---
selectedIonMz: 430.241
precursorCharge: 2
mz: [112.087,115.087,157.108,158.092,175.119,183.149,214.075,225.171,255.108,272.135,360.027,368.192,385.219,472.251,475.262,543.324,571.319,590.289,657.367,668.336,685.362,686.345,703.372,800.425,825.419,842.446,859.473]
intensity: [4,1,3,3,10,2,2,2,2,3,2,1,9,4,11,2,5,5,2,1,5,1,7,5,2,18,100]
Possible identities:
* RIDSVNR, very strong, 99%
PTMs: none
Elemental formula: C34H62N14O12
Calculated mass: 858.4672 Da
Share of listed intensity explained: 83%
Bond coverage: 6 of 6
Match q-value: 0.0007
From protein: C-phycocyanin beta subunit (cpcB, Q54714)
Ions assigned:
y1: 175.119
y4: 475.262
y5: 590.289
y6: 703.372
b3: 385.219
b4: 472.251
b5: 571.319
b6: 685.362
y1-H2O: 157.108
y1-NH3: 158.092
y2-NH3: 272.135
y6-NH3: 686.345
b3-NH3: 368.192
b6-NH3: 668.336
a5: 543.324
a6: 657.367
precursor: 859.473
imm R-NH3: 112.087

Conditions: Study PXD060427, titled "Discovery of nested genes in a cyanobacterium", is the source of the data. Taxonomy: Synechocystis sp. PCC 6803. Recorded for this sample: strain: PCC 6803 wild type; material: cells; genotype: wild type carrying rhamnose-inducible FLAG-tagged protein plasmid; medium: CD medium, high-density cultivation; time: 24 h after rhamnose induction; extract: anti-FLAG co-immunoprecipitation eluate. Proteolysis: trypsin. Run on Q Exactive HF. Fragment m/z values are singly charged equivalents where a charge could be assigned, and as recorded otherwise.